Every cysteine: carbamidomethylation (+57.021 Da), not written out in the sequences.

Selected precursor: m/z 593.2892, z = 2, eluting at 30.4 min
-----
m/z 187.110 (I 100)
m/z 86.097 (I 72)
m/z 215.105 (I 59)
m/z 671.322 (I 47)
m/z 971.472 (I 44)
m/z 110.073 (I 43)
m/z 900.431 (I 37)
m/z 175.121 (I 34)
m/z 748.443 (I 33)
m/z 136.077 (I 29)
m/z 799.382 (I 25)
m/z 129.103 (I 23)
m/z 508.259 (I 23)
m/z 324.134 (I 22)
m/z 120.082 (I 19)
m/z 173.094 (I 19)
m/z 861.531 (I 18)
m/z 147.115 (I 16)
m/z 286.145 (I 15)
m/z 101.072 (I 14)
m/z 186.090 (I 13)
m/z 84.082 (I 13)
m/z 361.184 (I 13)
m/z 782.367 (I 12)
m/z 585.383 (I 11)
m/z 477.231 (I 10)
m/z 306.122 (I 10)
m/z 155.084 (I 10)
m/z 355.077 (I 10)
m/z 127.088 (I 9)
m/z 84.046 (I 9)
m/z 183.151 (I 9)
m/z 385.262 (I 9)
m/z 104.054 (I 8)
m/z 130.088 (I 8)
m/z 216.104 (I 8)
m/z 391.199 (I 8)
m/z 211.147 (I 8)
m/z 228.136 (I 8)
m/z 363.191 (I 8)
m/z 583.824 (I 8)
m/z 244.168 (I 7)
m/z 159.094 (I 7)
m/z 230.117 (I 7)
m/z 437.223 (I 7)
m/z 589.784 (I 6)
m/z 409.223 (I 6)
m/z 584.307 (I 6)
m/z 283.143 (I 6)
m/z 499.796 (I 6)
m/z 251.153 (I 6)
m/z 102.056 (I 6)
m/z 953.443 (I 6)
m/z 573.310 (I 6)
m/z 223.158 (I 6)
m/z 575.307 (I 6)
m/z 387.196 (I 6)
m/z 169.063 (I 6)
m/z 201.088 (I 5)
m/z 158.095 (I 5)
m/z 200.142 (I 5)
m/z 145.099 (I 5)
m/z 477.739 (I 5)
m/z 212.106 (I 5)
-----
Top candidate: DVATQYFADR (0.99)
Elemental formula: C52H76N14O18; Monoisotopic mass: 1184.5462 Da; Error: +14.9 ppm; Cleavages seen: 7 of 9; Protein: T-complex protein 1 subunit eta (CCT7, Q99832); Precursor neutral mass: 1184.564 Da
Labelled peaks: 84.046 -> Q-NH3 immonium; 101.072 -> Q immonium; 120.082 -> F immonium; 136.077 -> Y immonium; 145.099 -> internal AT-CO; 155.084 -> internal AT-H2O; 158.095 -> y1-NH3; 173.094 -> internal AT; 175.121 -> y1; 187.110 -> a2; 212.106 -> internal TQ-H2O; 215.105 -> b2; 230.117 -> internal TQ; 286.145 -> b3; 361.184 -> y3; 387.196 -> b4; 477.231 -> y8-H2O^2+; 508.259 -> y4; 671.322 -> y5; 782.367 -> y6-NH3; 799.382 -> y6; 900.431 -> y7; 971.472 -> y8

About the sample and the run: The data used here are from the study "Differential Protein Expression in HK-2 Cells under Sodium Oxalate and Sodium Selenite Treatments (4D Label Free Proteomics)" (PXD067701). Derived from Homo sapiens. Experimental condition: strain: HK-2; material: cells; treatment: sodium oxalate. The protease here was trypsin. Instrument and fragmentation method: Q Exactive, HCD.